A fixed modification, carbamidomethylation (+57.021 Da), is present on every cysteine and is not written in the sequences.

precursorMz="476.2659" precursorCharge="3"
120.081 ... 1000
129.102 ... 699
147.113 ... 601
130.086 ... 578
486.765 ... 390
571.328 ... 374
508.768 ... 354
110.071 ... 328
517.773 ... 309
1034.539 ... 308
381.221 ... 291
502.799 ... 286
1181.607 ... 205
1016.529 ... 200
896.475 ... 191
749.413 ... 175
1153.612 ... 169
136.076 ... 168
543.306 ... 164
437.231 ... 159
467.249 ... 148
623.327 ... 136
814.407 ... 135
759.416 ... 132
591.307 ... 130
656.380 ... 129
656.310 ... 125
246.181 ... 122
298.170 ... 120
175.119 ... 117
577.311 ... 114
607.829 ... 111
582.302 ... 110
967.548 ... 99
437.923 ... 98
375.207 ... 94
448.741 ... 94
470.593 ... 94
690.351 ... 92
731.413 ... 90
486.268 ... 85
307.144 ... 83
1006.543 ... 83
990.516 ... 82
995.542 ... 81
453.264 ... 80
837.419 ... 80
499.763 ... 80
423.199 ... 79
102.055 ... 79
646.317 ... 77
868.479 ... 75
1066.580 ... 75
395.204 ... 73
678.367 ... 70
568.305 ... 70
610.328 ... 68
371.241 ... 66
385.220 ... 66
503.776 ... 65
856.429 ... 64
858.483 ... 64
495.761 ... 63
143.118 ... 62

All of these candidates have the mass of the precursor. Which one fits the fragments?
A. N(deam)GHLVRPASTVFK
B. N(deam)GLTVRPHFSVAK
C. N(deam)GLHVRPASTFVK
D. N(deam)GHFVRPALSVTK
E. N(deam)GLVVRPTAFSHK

Option C. Matches among the b and y ions: 11 for A, 4 for B, 14 for C, 2 for D and 5 for E.

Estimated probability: 99%
Annotation:
110.071	imm. H
120.081	imm. F
129.102	y1-H2O
130.086	y1-NH3
147.113	y1
246.181	y2
381.221	y10^3
395.204	a4
423.199	b4
437.923	y12^3
453.264	y8^2
467.249	b9^2
470.593	prec-NH3^3
502.799	y9^2
508.768	b10-H2O^2
517.773	b10^2
571.328	y10^2
582.302	b11-H2O^2
591.307	b11^2
656.380	y12^2
678.367	b6
731.413	y7-H2O
749.413	y7
1006.543	a10
1016.529	b10-H2O
1034.539	b10
1153.612	a11
1181.607	b11